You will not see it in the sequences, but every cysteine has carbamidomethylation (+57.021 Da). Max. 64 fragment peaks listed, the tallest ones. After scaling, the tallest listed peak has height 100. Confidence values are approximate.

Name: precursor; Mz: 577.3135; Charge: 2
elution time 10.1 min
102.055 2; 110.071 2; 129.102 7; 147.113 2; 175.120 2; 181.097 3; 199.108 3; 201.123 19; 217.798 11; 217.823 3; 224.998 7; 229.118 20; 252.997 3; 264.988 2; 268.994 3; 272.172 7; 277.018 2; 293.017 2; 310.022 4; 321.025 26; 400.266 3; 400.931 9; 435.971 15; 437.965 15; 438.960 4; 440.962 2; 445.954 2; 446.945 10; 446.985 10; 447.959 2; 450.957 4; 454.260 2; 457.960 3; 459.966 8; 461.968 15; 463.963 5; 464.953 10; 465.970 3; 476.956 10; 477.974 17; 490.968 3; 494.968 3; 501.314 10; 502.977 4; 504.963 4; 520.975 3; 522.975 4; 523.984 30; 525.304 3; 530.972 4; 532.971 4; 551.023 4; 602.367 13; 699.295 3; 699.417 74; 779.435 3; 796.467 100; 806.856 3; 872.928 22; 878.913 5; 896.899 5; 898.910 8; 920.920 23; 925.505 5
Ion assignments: 175.12 [y1], 272.17 [y2], 400.27 [y3], 501.31 [y4], 602.37 [y5], 699.42 [y6], 796.47 [y7], 925.51 [y8], 229.12 [b2], 779.44 [y7-NH3], 454.26 [y8-H2O²⁺], 201.12 [a2], 181.10 [int(PT-H2O)], 199.11 [int(PT)], 525.30 [int(PPTTK)], 102.06 [imm E]
Suggested sequence: VEEPPTTKPR
Chance of being right: 99%
Modified residues: none
Elemental formula: C50H84N14O17
Calculated mass: 1152.6139 Da
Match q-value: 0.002
From protein: Ras-related protein Rab-32 (Rab32, Q9CZE3)
Position in protein: 210-219
Observed mass: 1152.612 Da
Specificity: one end was not made by the enzyme
Stretches of unproven order: V1-E2

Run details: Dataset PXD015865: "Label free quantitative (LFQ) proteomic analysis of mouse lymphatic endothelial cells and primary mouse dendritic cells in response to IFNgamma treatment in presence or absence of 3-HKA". Derived from Mus musculus. Conditions of this sample: extract: total cell lysate, 1D gel bands. Enzyme used for proteolysis: trypsin. The instrument was Q Exactive.